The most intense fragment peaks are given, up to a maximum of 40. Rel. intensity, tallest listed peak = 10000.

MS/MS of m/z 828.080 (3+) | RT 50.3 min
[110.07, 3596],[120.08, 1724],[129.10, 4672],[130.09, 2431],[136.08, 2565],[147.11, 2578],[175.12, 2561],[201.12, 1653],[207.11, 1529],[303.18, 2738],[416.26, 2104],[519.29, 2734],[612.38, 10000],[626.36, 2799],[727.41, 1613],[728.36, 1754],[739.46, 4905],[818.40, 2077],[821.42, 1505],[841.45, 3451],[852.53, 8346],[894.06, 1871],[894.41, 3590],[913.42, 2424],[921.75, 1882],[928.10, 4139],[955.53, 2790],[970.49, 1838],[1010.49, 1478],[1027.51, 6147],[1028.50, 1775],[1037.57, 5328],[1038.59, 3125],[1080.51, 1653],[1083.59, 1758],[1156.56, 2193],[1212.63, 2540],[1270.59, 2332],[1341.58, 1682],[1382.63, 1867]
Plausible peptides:
* LRNIELICQENEGENDPVLQR (confidence 0.99)
Modified residues: none
Monoisotopic mass: 2481.2282 Da
Bonds covered: 15 of 20
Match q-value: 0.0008
Order not shown by the fragments: L1-E5, P17-V18
Fragment ions: 175.12 is y1+ | 303.18 is y2+ | 416.26 is y3+ | 612.38 is y5+ | 727.41 is y6+ | 841.45 is y7+ | 970.49 is y8+ | 1027.51 is y9+ | 1156.56 is y10+ | 1270.59 is y11+ | 626.36 is b5+ | 739.46 is b6+ | 852.53 is b7+ | 955.53 is b8+ | 1083.59 is b9+ | 1212.63 is b10+ | 728.36 is b12++ | 1010.49 is y9-NH3+ | 1382.63 is y12-NH3+

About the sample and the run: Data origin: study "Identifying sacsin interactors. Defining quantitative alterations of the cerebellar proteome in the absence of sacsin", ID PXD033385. The study covers Homo sapiens and Mus musculus. Proteins were cut into peptides with trypsin. Fragmentation mode: HCD.